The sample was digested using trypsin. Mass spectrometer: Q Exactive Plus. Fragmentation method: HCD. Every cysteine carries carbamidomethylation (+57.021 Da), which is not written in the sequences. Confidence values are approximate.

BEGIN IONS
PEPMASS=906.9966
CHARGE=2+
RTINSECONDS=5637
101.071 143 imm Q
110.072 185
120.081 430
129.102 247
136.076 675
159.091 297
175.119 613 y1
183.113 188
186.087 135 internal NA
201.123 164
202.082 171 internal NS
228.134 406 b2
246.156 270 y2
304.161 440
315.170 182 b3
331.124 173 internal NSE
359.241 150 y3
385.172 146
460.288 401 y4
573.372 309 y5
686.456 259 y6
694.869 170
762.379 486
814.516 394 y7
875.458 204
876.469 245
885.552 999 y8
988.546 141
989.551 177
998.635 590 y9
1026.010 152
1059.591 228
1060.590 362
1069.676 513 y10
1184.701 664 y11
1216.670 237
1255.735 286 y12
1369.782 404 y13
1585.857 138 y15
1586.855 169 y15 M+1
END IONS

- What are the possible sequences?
  INSENADALAQLLTLAR
Reliability: 99%